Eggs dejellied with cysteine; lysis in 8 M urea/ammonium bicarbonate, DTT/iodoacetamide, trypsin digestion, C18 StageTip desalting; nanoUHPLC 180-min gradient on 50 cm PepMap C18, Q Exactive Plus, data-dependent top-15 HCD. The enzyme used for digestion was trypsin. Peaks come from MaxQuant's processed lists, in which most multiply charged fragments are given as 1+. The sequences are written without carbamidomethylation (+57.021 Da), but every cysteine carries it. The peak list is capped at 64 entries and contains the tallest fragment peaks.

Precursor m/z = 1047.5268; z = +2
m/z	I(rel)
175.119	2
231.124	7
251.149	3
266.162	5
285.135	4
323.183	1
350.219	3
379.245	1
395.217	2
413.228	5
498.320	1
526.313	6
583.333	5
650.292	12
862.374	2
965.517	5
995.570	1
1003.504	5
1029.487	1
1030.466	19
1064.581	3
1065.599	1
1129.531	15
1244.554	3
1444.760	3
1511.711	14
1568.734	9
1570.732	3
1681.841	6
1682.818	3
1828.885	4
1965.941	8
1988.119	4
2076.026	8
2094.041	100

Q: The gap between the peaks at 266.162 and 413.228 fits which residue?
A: For a gap of 147.066, the match is phenylalanine (F), with residue mass 147.068.

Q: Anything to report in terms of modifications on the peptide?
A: The answer is no.

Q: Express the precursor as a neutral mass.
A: 2093.039 Da, from (m/z − 1.00728) × 2.

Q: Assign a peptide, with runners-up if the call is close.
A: KHFIGPGLDVPAPDMGTGER, confident, 99%

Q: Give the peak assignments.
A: [(175.12, "y1"), (266.16, "b2"), (285.14, "int. HF"), (395.22, "b3-H2O"), (413.23, "b3"), (498.32, "a4"), (526.31, "b4"), (583.33, "b5"), (650.29, "y6"), (862.37, "y8"), (965.52, "b9"), (1030.47, "y10"), (1064.58, "b10"), (1129.53, "y11"), (1244.55, "y12"), (1444.76, "b14"), (1511.71, "y15"), (1568.73, "y16"), (1828.89, "y18"), (1965.94, "y19"), (2094.04, "parent")]

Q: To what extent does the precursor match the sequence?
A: Taking 1047.5255 as the calculated m/z, the error equals +1.3 ppm.